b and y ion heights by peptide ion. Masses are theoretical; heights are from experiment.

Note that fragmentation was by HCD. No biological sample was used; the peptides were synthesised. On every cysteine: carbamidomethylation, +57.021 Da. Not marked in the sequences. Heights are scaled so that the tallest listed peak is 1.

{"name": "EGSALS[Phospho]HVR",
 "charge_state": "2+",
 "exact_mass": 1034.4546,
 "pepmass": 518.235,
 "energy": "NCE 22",
 "x": [425.203, 578.245, 453.713, 175.119, 691.329, 381.687, 762.366, 274.187, 411.246, 274.103, 345.140, 861.350, 849.398, 458.225, 187.071, 906.419, 346.168],
 "y": [1.000, 0.920, 0.820, 0.520, 0.430, 0.360, 0.350, 0.340, 0.320, 0.270, 0.250, 0.200, 0.190, 0.140, 0.130, 0.120, 0.070],
 "annotation": ["y7^2+", "y4", "y8^2+", "y1", "y5", "y6^2+", "y6", "y2", "y3", "b3", "b4", "b8", "y7", "b5", "b2", "y8", "y5^2+"]}

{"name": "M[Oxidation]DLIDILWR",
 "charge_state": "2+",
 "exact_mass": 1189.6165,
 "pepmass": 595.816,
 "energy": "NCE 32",
 "x": [702.393, 815.477, 376.154, 263.070, 587.366, 928.561, 474.282, 361.198, 175.119, 1043.588, 604.265, 489.238, 717.349],
 "y": [1.000, 0.860, 0.830, 0.770, 0.390, 0.330, 0.250, 0.180, 0.150, 0.130, 0.060, 0.040, 0.020],
 "annotation": ["y5", "y6", "b3", "b2", "y4", "y7", "y3", "y2", "y1", "y8", "b5", "b4", "b6"]}

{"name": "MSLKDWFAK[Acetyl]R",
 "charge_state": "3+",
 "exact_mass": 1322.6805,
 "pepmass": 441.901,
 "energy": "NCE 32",
 "x": [864.436, 416.262, 749.409, 496.769, 563.330, 596.827, 992.531, 345.224, 175.119, 553.311, 219.080, 761.365, 575.286, 282.169, 208.634],
 "y": [1.000, 0.870, 0.660, 0.580, 0.550, 0.340, 0.230, 0.220, 0.200, 0.110, 0.080, 0.060, 0.050, 0.040, 0.030],
 "annotation": ["y6", "y3", "y5", "y7^2+", "y4", "y9^2+", "y7", "y2", "y1", "y8^2+", "b2", "b6", "b5", "y4^2+", "y3^2+"]}

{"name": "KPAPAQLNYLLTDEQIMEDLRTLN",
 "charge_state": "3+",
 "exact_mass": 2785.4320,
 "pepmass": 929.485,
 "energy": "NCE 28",
 "x": [991.488, 1096.615, 860.447, 1104.572, 1209.699, 841.941, 983.531, 503.294, 616.378, 713.390, 548.811, 731.405, 777.912, 1220.631, 492.269, 655.877, 898.483, 605.353, 820.468, 1271.155, 1232.630, 297.192, 133.061, 1310.747, 593.341, 706.425, 226.155, 246.145, 1327.697, 1361.673, 347.193, 496.247],
 "y": [1.000, 0.465, 0.437, 0.394, 0.380, 0.366, 0.366, 0.310, 0.310, 0.253, 0.239, 0.239, 0.239, 0.239, 0.225, 0.225, 0.211, 0.197, 0.169, 0.155, 0.141, 0.127, 0.113, 0.099, 0.085, 0.085, 0.070, 0.070, 0.070, 0.042, 0.028, 0.028],
 "annotation": ["y8", "b10", "y7", "y9", "b11", "b15^2+", "b9", "y4", "y5", "b13^2+", "b10^2+", "y6", "b14^2+", "b21^2+", "b9^2+", "b12^2+", "b16^2+", "b11^2+", "b8", "b22^2+", "y10", "b3", "y1", "b12", "b6", "b7", "b2", "y2", "b23^2+", "y11", "y3", "y8^2+"]}

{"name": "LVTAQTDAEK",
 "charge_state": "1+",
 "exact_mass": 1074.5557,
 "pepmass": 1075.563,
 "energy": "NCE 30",
 "x": [563.267, 863.411, 762.363, 691.326, 462.219, 213.160, 314.207, 347.193, 729.378, 385.245, 513.303, 929.457, 614.351, 276.155],
 "y": [1.000, 0.880, 0.680, 0.620, 0.580, 0.530, 0.500, 0.440, 0.370, 0.280, 0.220, 0.190, 0.180, 0.170],
 "annotation": ["y5", "y8", "y7", "y6", "y4", "b2", "b3", "y3", "b7", "b4", "b5", "b9", "b6", "y2"]}

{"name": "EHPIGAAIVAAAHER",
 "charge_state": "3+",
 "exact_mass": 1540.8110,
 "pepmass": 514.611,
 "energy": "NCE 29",
 "x": [267.109, 638.362, 654.332, 583.295, 753.400, 676.341, 512.258, 789.425, 327.670, 377.204, 441.220, 1065.580, 533.294, 292.151, 866.484, 444.751, 175.119, 937.521, 395.216, 605.304, 256.632, 304.162, 589.836, 888.494, 338.674, 480.269, 364.162, 433.746, 469.264, 477.246, 534.267, 1008.559, 1178.664, 504.783, 959.531],
 "y": [1.000, 0.860, 0.840, 0.520, 0.460, 0.440, 0.320, 0.320, 0.250, 0.190, 0.190, 0.190, 0.150, 0.140, 0.130, 0.120, 0.100, 0.100, 0.080, 0.080, 0.070, 0.070, 0.070, 0.060, 0.040, 0.040, 0.030, 0.030, 0.020, 0.020, 0.020, 0.020, 0.020, 0.010, 0.010],
 "annotation": ["b2", "y13^2+", "y6", "y5", "y7", "b7", "y4", "b8", "y6^2+", "y7^2+", "y3", "y11", "y11^2+", "y5^2+", "y8", "b9^2+", "y1", "y9", "b8^2+", "b6", "y4^2+", "y2", "y12^2+", "b9", "b7^2+", "b10^2+", "b3", "y8^2+", "y9^2+", "b4", "b5", "y10", "y12", "y10^2+", "b10"]}

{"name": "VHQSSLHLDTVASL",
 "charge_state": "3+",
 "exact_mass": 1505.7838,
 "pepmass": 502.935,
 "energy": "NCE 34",
 "x": [237.135, 132.102, 219.134, 559.783, 509.259, 110.071, 395.204, 365.193, 451.746, 609.317, 652.341, 789.400, 644.836, 290.171, 1017.511, 1118.559, 539.257, 635.836, 902.484],
 "y": [1.000, 0.900, 0.810, 0.700, 0.600, 0.330, 0.320, 0.210, 0.130, 0.100, 0.090, 0.080, 0.060, 0.030, 0.030, 0.030, 0.020, 0.020, 0.020],
 "annotation": ["b2", "y1", "y2", "b10^2+", "b9^2+", "immonium H", "b7^2+", "b3", "b8^2+", "b11^2+", "b6", "b7", "b12^2+", "y3", "b9", "b10", "b5", "y12^2+", "b8"]}

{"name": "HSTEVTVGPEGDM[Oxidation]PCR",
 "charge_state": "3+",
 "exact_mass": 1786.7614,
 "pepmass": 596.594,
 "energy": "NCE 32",
 "x": [489.194, 751.286, 432.202, 655.305, 517.705, 1034.403, 554.257, 977.382, 579.238, 880.329, 455.188, 811.394, 754.373, 225.098, 175.119, 328.156, 694.265, 216.605, 335.150, 782.343, 326.146, 567.239],
 "y": [1.000, 0.748, 0.600, 0.579, 0.442, 0.432, 0.421, 0.389, 0.368, 0.368, 0.347, 0.295, 0.200, 0.189, 0.137, 0.137, 0.126, 0.063, 0.063, 0.053, 0.042, 0.042],
 "annotation": ["y8^2+", "y6", "y3", "b6", "y9^2+", "y9", "b5", "y8", "y4", "y7", "b4", "b8", "b7", "b2", "y1", "b6^2+", "y5", "y3^2+", "y2", "y14^2+", "b3", "y10^2+"]}

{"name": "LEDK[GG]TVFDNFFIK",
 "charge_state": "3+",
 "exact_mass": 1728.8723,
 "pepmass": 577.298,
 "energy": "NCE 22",
 "x": [930.472, 465.740, 744.380, 783.404, 800.415, 400.711, 243.134, 701.346, 808.901, 668.377, 147.113, 392.205, 474.245, 515.274, 735.849, 351.177, 531.759, 554.334, 686.867, 1029.540, 407.265, 600.299, 260.197, 358.161, 1130.588, 588.780, 662.314, 792.391, 947.483, 334.692, 565.798],
 "y": [1.000, 0.540, 0.530, 0.490, 0.370, 0.270, 0.230, 0.210, 0.190, 0.160, 0.090, 0.090, 0.090, 0.070, 0.070, 0.060, 0.060, 0.060, 0.060, 0.060, 0.050, 0.050, 0.040, 0.040, 0.030, 0.020, 0.020, 0.020, 0.020, 0.010, 0.010],
 "annotation": ["y7", "y7^2+", "y11^2+", "y6", "b6", "b6^2+", "b2", "b5", "y12^2+", "y5", "y1", "y6^2+", "b7^2+", "y8^2+", "b11^2+", "b5^2+", "b8^2+", "y4", "y10^2+", "y8", "y3", "b4", "y2", "b3", "y9", "b9^2+", "b10^2+", "b12^2+", "b7", "y5^2+", "y9^2+"]}

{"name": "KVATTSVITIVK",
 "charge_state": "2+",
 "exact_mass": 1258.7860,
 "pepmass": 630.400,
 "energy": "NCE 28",
 "x": [1032.630, 1131.698, 961.593, 246.181, 860.545, 228.171, 1014.619, 147.113, 901.535, 460.313, 759.497, 1113.688, 299.208, 451.271, 573.397, 687.404, 800.488, 359.265, 400.255, 672.465, 501.303, 507.813, 557.348, 588.335, 400.747],
 "y": [1.000, 0.360, 0.270, 0.210, 0.200, 0.190, 0.190, 0.170, 0.140, 0.120, 0.120, 0.110, 0.080, 0.070, 0.070, 0.070, 0.070, 0.050, 0.040, 0.040, 0.030, 0.030, 0.020, 0.020, 0.010],
 "annotation": ["y10", "y11", "y9", "y2", "y8", "b2", "b10", "y1", "b9", "y4", "y7", "b11", "b3", "b9^2+", "y5", "b7", "b8", "y3", "b4", "y6", "b5", "b10^2+", "b11^2+", "b6", "b8^2+"]}